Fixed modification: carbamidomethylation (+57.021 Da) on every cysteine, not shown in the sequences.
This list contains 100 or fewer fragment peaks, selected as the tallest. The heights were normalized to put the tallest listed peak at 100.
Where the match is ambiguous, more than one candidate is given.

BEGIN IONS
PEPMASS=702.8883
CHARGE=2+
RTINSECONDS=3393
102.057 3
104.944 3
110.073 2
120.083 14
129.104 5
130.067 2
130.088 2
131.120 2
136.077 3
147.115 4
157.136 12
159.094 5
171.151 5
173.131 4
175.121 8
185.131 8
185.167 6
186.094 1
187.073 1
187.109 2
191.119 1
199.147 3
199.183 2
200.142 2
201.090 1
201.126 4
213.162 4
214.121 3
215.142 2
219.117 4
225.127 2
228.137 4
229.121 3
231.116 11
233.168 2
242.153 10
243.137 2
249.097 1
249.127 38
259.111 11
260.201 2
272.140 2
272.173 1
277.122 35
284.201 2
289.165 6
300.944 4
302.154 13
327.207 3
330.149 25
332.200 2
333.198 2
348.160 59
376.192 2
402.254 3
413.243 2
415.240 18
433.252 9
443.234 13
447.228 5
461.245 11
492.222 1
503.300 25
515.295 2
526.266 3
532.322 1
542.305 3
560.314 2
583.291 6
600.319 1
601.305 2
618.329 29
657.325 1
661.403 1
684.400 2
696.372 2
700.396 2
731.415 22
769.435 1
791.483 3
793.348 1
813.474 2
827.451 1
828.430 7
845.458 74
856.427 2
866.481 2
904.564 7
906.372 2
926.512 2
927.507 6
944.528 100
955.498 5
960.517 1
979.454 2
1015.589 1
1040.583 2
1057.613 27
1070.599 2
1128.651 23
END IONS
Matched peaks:
mz,ion
175.12,y1 +R
289.17,y2 +N
402.25,y3 +L
503.30,y4 +T
618.33,y5 +D
731.42,y6 +L
845.46,y7 +N
944.53,y8 +V
1057.61,y9 +I
1128.65,y10 +A
277.12,b2 +EF
348.16,b3 +A
461.25,b4 +I
560.31,b5 +V
272.14,y2-NH3
600.32,y5-H2O
601.31,y5-NH3
827.45,y7-H2O
828.43,y7-NH3
926.51,y8-H2O
927.51,y8-NH3
1040.58,y9-NH3
259.11,b2-H2O
330.15,b3-H2O
443.23,b4-H2O
542.31,b5-H2O
769.44,b7-H2O
102.06,a1
249.13,a2
433.25,a4
532.32,a5
157.14,int(AI-CO)
185.13,int(AI)
185.17,int(IV-CO)
191.12,int(FA-CO)
200.14,int(NL-CO)
201.13,int(LD-CO)
213.16,int(IV)
214.12,int(VN)
215.14,int(TL)
219.12,int(FA)
228.14,int(NL)
229.12,int(LD)
284.20,int(AIV)
327.21,int(IVN)
332.20,int(FAI)
120.08,imm(F)
Shortlist:
1. EFAIVNLDTLNR: 99%
Modifications: none; Molecular formula: C62H101N17O20; Error: +15.1 ppm; From protein: Large ribosomal subunit protein uL15 (rplO, A0AAW9K873); Organism: Carnobacterium maltaromaticum; Precursor neutral mass: 1403.762 Da

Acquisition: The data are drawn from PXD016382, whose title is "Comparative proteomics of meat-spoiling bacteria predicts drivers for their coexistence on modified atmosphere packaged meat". The sample: material: bacterial cells; medium: meat simulation medium; time: exponential growth phase. The sample was digested using trypsin. Fragmentation: HCD; instrument: Q Exactive HF-X.